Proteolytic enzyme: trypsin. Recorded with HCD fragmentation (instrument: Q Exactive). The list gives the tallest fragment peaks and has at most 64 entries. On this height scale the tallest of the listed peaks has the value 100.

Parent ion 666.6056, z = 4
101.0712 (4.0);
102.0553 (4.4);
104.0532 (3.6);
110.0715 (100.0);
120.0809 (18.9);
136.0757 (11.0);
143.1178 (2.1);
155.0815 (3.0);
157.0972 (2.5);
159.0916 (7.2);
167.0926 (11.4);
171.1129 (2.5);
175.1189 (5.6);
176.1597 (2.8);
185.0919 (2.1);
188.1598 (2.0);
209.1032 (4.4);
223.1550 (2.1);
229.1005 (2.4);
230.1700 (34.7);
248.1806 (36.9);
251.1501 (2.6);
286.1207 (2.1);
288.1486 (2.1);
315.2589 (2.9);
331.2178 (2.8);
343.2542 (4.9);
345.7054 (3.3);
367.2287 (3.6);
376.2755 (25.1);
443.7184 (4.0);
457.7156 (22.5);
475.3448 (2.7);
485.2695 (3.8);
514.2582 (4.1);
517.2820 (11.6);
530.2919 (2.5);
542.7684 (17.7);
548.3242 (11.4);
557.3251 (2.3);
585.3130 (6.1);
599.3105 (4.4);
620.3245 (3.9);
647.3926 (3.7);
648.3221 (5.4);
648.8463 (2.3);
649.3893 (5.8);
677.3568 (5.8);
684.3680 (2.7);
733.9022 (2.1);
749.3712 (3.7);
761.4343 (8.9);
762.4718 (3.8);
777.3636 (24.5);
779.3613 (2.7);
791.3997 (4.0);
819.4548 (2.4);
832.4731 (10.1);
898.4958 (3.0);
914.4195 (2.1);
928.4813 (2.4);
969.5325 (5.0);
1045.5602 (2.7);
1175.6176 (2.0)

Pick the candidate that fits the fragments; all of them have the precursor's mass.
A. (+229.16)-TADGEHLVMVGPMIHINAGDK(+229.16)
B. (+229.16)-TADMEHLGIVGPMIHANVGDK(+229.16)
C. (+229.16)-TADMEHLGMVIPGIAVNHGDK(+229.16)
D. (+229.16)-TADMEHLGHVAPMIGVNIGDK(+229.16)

B
Compare the matched b and y ions: 5 for A, 21 for B, 14 for C and 10 for D.

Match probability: 0.99
Annotation:
110.07: H immonium
230.17: intact tag
376.28: y1
777.36: b5
457.72: b6^2
542.77: b8^2
517.28: b3
548.32: y3
832.47: y6
761.43: y5
677.36: b11^2
648.32: b4
969.53: y7
102.06: E immonium
599.31: b9^2
209.10: internal HA
514.26: b7^2
791.40: b13^2
620.32: a4
485.27: y7^2
647.39: y4
749.37: a5
104.05: M immonium
155.08: internal GP
331.22: b1
684.37: y11^2
251.15: internal HL
157.10: internal VG
171.11: internal LG
229.10: internal PM
648.85: b10^2
143.12: internal LG-CO
223.16: internal HL-CO
914.42: b6
733.90: y12^2
286.12: internal GPM